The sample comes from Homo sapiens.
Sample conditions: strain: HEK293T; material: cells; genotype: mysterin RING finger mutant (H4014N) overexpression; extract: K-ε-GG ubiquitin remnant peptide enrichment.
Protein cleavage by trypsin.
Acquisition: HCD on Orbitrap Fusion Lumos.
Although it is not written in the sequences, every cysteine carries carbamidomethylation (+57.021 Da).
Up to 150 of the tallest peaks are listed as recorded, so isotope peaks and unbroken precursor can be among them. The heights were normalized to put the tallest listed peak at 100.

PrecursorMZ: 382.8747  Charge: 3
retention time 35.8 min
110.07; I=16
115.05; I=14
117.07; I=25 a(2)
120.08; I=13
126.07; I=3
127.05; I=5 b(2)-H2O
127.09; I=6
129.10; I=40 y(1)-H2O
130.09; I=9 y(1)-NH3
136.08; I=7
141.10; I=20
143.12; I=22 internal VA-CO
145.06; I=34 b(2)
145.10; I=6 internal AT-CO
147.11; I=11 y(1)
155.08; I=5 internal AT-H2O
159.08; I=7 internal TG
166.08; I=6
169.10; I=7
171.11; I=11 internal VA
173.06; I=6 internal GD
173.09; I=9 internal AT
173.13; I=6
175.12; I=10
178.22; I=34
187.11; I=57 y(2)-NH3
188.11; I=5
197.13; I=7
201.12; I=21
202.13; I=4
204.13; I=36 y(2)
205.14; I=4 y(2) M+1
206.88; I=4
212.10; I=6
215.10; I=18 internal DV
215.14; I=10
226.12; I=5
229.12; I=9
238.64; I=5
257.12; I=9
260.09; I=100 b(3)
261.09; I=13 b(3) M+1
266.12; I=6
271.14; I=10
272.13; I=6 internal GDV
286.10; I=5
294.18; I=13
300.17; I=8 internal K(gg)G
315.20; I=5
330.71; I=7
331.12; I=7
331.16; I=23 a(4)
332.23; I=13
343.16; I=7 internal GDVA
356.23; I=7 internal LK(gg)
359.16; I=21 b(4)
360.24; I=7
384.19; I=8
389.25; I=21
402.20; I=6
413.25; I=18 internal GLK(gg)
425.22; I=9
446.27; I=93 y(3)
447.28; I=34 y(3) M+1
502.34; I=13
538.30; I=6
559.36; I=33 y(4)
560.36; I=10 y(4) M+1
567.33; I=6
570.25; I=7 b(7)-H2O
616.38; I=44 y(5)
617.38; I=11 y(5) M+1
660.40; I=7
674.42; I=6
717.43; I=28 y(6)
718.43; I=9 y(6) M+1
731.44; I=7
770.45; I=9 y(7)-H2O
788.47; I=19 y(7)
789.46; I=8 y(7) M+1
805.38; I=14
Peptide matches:
1. SGDVATGLK(gg)GK - 0.99
PTMs: a diglycine remnant of ubiquitin on K9; Error: -1.5 ppm; Matched intensity: 67%; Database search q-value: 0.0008; Protein match: Tetratricopeptide repeat protein 27 (TTC27, Q6P3X3); Position in protein: 683-693; Protein's organism: Homo sapiens; Observed mass: 1145.602 Da